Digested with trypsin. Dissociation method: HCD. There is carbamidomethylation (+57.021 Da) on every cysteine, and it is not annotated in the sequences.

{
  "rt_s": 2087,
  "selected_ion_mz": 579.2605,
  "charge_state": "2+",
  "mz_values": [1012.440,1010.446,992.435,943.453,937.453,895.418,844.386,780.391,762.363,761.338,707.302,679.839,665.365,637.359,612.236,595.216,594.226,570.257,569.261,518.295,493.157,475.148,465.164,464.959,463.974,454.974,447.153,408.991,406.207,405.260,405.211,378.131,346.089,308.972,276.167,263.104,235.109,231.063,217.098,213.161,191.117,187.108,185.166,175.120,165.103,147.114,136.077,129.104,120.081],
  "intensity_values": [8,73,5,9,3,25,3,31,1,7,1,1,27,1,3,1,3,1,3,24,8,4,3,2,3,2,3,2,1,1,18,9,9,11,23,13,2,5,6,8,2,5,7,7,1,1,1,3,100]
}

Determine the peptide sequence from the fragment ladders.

Precursor (2+) at m/z 579.2605: neutral mass 1156.506 Da.

The y series is read from the C-terminus and starts from water plus a proton (19.018):
y1 175.120: +156.102 = R
y2 276.167: +101.047 = T
y3 405.211: +129.044 = E
y4 518.295: +113.084 = L/I
y5 665.365: +147.070 = F
y6 780.391: +115.026 = D
y7 895.418: +115.027 = D
y8 1010.446: +115.028 = possibly D
From the final y ion to the full peptide (MH+): 147.07 = F

Beginning at a proton (1.007), read the b ions from the N-terminus:
b2 263.104: +262.097 = possibly D + F, or M + M (order not shown)
b3 378.131: +115.027 = D
b4 493.157: +115.026 = D

From these steps alone: F[115.028 Da]DDFLETR. Read L as L or I.

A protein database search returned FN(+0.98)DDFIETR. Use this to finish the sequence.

Gap 115.028 -> N(+0.98) (115.027)
Peptide mass: 1156.504 Da (calculated).

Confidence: very high
Peak identities:
ion	m/z
immonium F	120.08
y_1	175.12
int N(+0.98)D	231.06
a_2	235.11
b_2	263.10
y_2	276.17
int N(+0.98)DD	346.09
b_3	378.13
y_3	405.21
a_4	465.16
b_4-H2O	475.15
b_4	493.16
y_4	518.30
parent-H2O^2	570.26
y_5	665.37
y_6	780.39
y_7	895.42
y_8-H2O	992.44
y_8	1010.45